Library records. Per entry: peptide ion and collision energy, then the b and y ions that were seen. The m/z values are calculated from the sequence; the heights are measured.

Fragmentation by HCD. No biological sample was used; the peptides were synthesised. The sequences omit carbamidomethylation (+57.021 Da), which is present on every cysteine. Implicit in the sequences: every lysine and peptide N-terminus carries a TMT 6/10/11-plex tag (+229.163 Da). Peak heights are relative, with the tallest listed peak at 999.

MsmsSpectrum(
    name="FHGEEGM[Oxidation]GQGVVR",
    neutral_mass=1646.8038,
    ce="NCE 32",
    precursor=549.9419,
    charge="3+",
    ions={175.119: (240, "y1"), 257.652: (400, "b2^2+"), 274.187: (180, "y2"), 279.672: (10, "y5^2+"), 286.163: (410, "b3^2+"), 350.684: (959, "b4^2+"), 373.256: (60, "y3"), 377.239: (170, "b1"), 381.700: (60, "y7^2+"), 410.211: (30, "y8^2+"), 415.206: (609, "b5^2+"), 430.277: (569, "y4"), 443.716: (999, "b6^2+"), 474.732: (10, "y9^2+"), 514.298: (360, "b2"), 517.234: (280, "b7^2+"), 545.745: (100, "b8^2+"), 558.336: (160, "y5"), 567.764: (10, "y11^2+"), 571.319: (120, "b3"), 609.774: (70, "b9^2+"), 615.357: (679, "y6"), 636.294: (10, "y12^2+"), 638.285: (80, "b10^2+"), 687.819: (20, "b11^2+"), 700.362: (150, "b4"), 762.393: (70, "y7"), 819.414: (160, "y8"), 829.404: (100, "b5"), 886.426: (90, "b6"), 948.457: (80, "y9"), 1033.461: (10, "b7"), 1077.499: (10, "y10"), 1090.483: (10, "b8"), 1134.521: (10, "y11")}
)

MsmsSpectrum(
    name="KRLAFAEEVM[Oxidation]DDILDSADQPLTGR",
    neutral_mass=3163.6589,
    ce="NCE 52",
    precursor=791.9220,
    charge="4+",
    ions={175.119: (549, "y1"), 232.140: (230, "y2"), 294.218: (50, "b1^2+"), 333.188: (240, "y3"), 372.268: (150, "b2^2+"), 382.590: (80, "b6^3+"), 425.604: (170, "b7^3+"), 428.810: (40, "b3^2+"), 446.272: (150, "y4"), 464.329: (130, "b4^2+"), 468.619: (140, "b8^3+"), 537.863: (260, "b5^2+"), 543.325: (649, "y5"), 573.382: (260, "b6^2+"), 587.428: (100, "b1"), 637.903: (999, "b7^2+"), 671.383: (460, "y6"), 702.424: (949, "b8^2+"), 751.958: (120, "b9^2+"), 786.410: (90, "y7"), 857.448: (40, "y8"), 944.480: (140, "y9"), 1059.506: (70, "y10"), 1172.591: (50, "y11"), 1274.798: (50, "b7"), 1403.841: (70, "b8")}
)

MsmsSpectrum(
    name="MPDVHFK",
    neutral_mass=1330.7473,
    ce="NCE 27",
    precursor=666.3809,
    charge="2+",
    ions={361.211: (869, "b1"), 376.276: (400, "y1"), 380.239: (60, "y4^2+"), 405.212: (20, "b5^2+"), 437.753: (20, "y5^2+"), 486.279: (270, "y6^2+"), 523.344: (579, "y2"), 573.290: (679, "b3"), 660.403: (400, "y3"), 672.359: (210, "b4"), 759.471: (539, "y4"), 809.418: (210, "b5"), 874.498: (60, "y5"), 956.486: (90, "b6"), 971.551: (999, "y6")}
)

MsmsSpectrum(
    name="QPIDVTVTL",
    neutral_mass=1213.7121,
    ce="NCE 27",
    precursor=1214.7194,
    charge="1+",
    ions={358.229: (909, "b1"), 455.282: (50, "b2"), 568.366: (260, "b3"), 683.393: (999, "b4"), 782.461: (749, "b5"), 857.498: (280, "y8"), 883.509: (589, "b6"), 982.577: (879, "b7"), 1083.625: (360, "b8")}
)

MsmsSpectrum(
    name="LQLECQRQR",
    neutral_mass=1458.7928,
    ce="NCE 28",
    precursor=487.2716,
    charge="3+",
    ions={175.119: (480, "y1"), 230.143: (20, "y3^2+"), 294.172: (50, "y4^2+"), 303.178: (180, "y2"), 343.254: (390, "b1"), 374.188: (380, "y5^2+"), 438.709: (20, "y6^2+"), 459.279: (30, "y3"), 471.313: (999, "b2"), 495.251: (50, "y7^2+"), 559.280: (170, "y8^2+"), 579.319: (160, "b7^2+"), 584.397: (440, "b3"), 587.337: (20, "y4"), 643.348: (150, "b8^2+"), 713.440: (370, "b4"), 747.368: (40, "y5"), 873.470: (70, "b5"), 989.495: (20, "y7"), 1001.529: (30, "b6")}
)

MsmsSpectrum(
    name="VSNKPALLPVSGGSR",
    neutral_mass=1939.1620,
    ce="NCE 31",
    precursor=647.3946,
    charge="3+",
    ions={175.119: (90, "y1"), 329.239: (120, "b1"), 330.177: (50, "y7^2+"), 376.194: (20, "y4"), 416.271: (30, "b2"), 444.289: (460, "b4^2+"), 463.226: (50, "y5"), 492.816: (20, "b5^2+"), 528.334: (230, "b6^2+"), 530.314: (30, "b3"), 562.294: (20, "y6"), 584.876: (500, "b7^2+"), 641.418: (999, "b8^2+"), 659.347: (529, "y7"), 689.945: (20, "b9^2+"), 705.935: (50, "y12^2+"), 739.479: (110, "b10^2+"), 762.957: (40, "y13^2+"), 772.431: (150, "y8"), 782.995: (60, "b11^2+"), 806.473: (330, "y14^2+"), 811.506: (30, "b12^2+"), 840.016: (40, "b13^2+"), 883.532: (110, "b14^2+"), 885.515: (100, "y9"), 887.571: (20, "b4"), 956.552: (40, "y10"), 1053.605: (310, "y11"), 1168.745: (20, "b7"), 1281.829: (40, "b8")}
)

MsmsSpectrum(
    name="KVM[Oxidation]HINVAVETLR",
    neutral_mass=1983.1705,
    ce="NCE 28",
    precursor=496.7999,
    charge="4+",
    ions={175.119: (50, "y1"), 288.203: (20, "y2"), 309.184: (40, "y5^2+"), 324.202: (120, "b4^3+"), 361.896: (90, "b5^3+"), 389.251: (120, "y3"), 394.237: (20, "y7^2+"), 399.911: (999, "b6^3+"), 417.270: (70, "b3^2+"), 432.934: (509, "b7^3+"), 456.613: (260, "b8^3+"), 485.799: (729, "b4^2+"), 489.635: (20, "b9^3+"), 518.293: (300, "y4"), 532.650: (10, "b10^3+"), 542.341: (110, "b5^2+"), 599.363: (160, "b6^2+"), 617.362: (320, "y5"), 648.897: (60, "b7^2+"), 684.415: (100, "b8^2+"), 688.399: (260, "y6"), 733.950: (10, "b9^2+"), 787.467: (80, "y7"), 901.510: (110, "y8")}
)

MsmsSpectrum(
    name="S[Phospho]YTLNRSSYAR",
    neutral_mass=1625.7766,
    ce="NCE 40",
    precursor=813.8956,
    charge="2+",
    ions={175.119: (999, "y1"), 246.156: (110, "y2"), 370.196: (20, "y6^2+"), 397.169: (50, "b1"), 409.219: (90, "y3"), 483.759: (40, "y8^2+"), 496.251: (150, "y4"), 534.283: (30, "y9^2+"), 566.273: (50, "b7^2+"), 583.283: (300, "y5"), 615.815: (90, "y10^2+"), 739.385: (70, "y6"), 853.427: (30, "y7"), 1067.559: (40, "y9"), 1218.572: (30, "b8"), 1230.623: (30, "y10")}
)